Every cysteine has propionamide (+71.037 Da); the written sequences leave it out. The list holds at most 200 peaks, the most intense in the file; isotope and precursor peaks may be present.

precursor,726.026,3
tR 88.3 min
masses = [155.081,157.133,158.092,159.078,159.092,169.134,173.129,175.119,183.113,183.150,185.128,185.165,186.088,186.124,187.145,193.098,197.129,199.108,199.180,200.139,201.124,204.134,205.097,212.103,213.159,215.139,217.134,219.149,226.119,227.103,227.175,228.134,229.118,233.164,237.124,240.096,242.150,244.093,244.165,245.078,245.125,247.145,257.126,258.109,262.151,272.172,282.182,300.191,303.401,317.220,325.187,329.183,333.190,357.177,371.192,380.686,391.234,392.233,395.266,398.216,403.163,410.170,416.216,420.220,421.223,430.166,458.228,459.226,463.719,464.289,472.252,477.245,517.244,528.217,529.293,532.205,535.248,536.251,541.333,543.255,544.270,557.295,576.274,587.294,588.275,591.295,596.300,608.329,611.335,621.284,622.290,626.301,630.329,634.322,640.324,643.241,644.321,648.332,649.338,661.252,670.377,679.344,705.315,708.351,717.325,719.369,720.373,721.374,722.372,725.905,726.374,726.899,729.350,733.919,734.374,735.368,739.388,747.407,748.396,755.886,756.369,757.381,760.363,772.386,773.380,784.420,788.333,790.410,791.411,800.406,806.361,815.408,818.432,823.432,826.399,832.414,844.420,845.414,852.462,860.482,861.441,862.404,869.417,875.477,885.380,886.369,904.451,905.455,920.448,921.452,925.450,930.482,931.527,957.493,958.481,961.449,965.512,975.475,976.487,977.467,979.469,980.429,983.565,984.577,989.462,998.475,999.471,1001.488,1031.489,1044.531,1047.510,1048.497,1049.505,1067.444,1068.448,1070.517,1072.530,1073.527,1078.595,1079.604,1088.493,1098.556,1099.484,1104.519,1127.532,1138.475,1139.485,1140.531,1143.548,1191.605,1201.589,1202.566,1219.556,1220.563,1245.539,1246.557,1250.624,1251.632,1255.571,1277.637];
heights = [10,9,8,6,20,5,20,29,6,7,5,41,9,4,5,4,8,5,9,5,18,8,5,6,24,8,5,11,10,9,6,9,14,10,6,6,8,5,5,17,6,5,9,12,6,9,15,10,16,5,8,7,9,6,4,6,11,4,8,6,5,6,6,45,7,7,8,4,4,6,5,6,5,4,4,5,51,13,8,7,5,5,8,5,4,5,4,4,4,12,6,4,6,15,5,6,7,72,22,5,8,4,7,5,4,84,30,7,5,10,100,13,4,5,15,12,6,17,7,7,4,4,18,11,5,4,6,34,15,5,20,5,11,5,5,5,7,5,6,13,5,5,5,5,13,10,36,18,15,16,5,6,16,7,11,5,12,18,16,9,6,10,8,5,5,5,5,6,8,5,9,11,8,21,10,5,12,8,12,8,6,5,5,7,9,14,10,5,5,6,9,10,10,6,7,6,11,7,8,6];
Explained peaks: 175.119 [y1 +R] | 262.151 [y2 +S] | 333.190 [y3 +A] | 420.220 [y4 +S] | 535.248 [y5 +D] | 648.332 [y6 +L] | 719.369 [y7 +A] | 790.410 [y8 +A] | 904.451 [y9 +N] | 975.475 [y10 +A] | 1104.519 [y11 +E] | 1219.556 [y12 +D] | 213.159 [b2 +VI] | 300.191 [b3 +S] | 541.333 [b5 +LQ] | 670.377 [b6 +E] | 844.420 [b7 +C] | 957.493 [b8 +L] | 1072.530 [b9 +D] | 1201.589 [b10 +E] | 158.092 [y1-17] | 245.125 [y2-17] | 517.244 [y5-18] | 630.329 [y6-18] | 772.386 [y8-18] | 282.182 [b3-18] | 395.266 [b4-18] | 826.399 [b7-18] | 1255.571 [b11-17] | 185.165 [a2] | 157.133 [internal AL-28] | 159.078 [internal SA] | 173.129 [internal IS-28] | 183.113 [internal IS-18] | 185.128 [internal AL] | 186.088 [internal AN] | 201.124 [internal IS] | 229.118 [internal LD] | 240.096 [internal QE-18] | 242.150 [internal LQ] | 245.078 [internal DE] | 257.126 [internal ANA] | 258.109 [internal QE] | 329.183 [internal SLQ] | 371.192 [internal LQE] | 403.163 [internal CLD] | 458.228 [internal SLQE] | 532.205 [internal ECLD] | 421.223 [y4 13C] | 459.226 [internal SLQE 13C] | 536.251 [y5 13C] | 649.338 [y6 13C] | 720.373 [y7 13C] | 721.374 [y7 13C2] | 722.372 [y7 13C3] | 791.411 [y8 13C] | 905.455 [y9 13C] | 976.487 [y10 13C] | 1073.527 [b9 13C] | 1220.563 [y12 13C]
Ranking:
* VISLQECLDEANAALDSASR (very strong, 99%)
Monoisotopic mass: 2175.0478 Da
Share of listed intensity explained: 44%
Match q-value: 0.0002
Source protein: Thyroid receptor-interacting protein 11 (TRIP11, Q15643)
Position in protein: 1716-1735
Observed mass: 2175.056 Da
Order taken from the database: V1-I2, L4-Q5

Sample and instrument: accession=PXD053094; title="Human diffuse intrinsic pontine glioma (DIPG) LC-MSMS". The sample comes from Homo sapiens. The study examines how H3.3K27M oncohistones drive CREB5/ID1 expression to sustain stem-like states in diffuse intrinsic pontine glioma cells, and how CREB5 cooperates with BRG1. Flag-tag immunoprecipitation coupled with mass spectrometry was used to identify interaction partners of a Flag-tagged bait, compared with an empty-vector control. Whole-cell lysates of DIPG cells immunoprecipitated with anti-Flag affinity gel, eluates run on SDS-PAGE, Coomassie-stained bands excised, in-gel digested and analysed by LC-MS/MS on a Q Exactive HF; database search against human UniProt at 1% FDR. Sample details: material: anti-Flag immunoprecipitate from whole-cell lysate; extract: Flag affinity pull-down, SDS-PAGE gel bands. Digestion: trypsin. Fragmentation by HCD; spectra measured on Q Exactive HF.